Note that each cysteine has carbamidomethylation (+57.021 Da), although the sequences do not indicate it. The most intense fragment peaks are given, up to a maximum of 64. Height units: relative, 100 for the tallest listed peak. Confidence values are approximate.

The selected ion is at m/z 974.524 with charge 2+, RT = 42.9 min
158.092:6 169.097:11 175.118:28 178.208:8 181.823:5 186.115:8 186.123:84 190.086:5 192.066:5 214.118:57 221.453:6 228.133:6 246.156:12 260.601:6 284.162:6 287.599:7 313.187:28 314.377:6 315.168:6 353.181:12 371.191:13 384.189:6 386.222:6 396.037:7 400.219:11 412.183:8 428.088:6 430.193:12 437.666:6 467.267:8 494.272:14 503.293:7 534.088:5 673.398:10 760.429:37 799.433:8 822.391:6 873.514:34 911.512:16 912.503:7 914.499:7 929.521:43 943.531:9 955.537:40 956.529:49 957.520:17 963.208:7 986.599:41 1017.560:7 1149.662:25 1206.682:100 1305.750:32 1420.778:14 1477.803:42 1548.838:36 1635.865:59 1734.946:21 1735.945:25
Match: NVVSAGDVGYLISGIKEAR (secure, 99%)
PTMs: none
Intensity explained: 64%
Observed mass: 1947.033 Da
Ion assignments: 158.092 [y1-17], 175.118 [y1], 186.123 [a2], 214.118 [b2], 246.156 [y2], 313.187 [b3], 315.168 [internal VSAG], 400.219 [b4], 503.293 [y4], 673.398 [y6], 760.429 [y7], 873.514 [y8], 986.599 [y9], 1149.662 [y10], 1206.682 [y11], 1305.750 [y12], 1420.778 [y13], 1477.803 [y14], 1548.838 [y15], 1635.865 [y16], 1734.946 [y17], 1735.945 [y17 iso1]

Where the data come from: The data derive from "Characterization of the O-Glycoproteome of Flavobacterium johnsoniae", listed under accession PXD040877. The sample comes from Flavobacterium johnsoniae UW101. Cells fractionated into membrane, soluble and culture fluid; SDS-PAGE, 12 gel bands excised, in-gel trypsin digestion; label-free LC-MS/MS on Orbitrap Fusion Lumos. Sample details: strain: UW101; extract: SDS-PAGE gel bands, trypsin digest. Protease: trypsin. Mass spectrometer used: Orbitrap Fusion Lumos.